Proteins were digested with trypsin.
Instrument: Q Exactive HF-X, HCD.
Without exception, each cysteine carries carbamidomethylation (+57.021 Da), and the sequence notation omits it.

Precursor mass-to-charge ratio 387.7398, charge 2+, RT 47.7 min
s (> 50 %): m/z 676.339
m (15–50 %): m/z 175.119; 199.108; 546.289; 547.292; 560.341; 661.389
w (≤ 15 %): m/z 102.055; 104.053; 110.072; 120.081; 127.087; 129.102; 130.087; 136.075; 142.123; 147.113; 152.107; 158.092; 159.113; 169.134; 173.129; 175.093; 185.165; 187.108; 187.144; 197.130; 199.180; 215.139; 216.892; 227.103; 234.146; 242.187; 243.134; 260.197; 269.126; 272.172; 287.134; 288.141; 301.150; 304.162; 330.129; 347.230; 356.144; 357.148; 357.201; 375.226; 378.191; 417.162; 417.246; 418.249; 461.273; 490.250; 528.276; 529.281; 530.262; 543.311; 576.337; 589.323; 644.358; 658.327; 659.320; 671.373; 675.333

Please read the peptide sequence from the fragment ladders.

The precursor ion at m/z 387.7398 carries charge 2+, so its neutral mass is 773.465 Da.

The y-ion series, read from the C-terminus, with a start of 19.018 (water plus a proton):
y1 147.113: +128.095 = K
y2 260.197: +113.084 = L/I
y3 347.230: +87.033 = S
y4 461.273: +114.043 = N
y5 560.341: +99.068 = V
y6 661.389: +101.048 = T
Last y ion to whole peptide (MH+): 113.08 = L/I

The spectrum matches LTVNSLK, whose calculated mass is 773.465 Da. Caveat: nothing in these steps tells L from I.

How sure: near certain, 99%
Ions assigned: y6 (661.389), y5 (560.341), y2 (260.197), y1-H2O (129.102), y1 (147.113), a2 (187.144), b2 (215.139), y4 (461.273), y1-NH3 (130.087), y3 (347.230), y5-NH3 (543.311), b2-H2O (197.130), int. VNS (301.150), y2-H2O (242.187), y6-NH3 (644.358)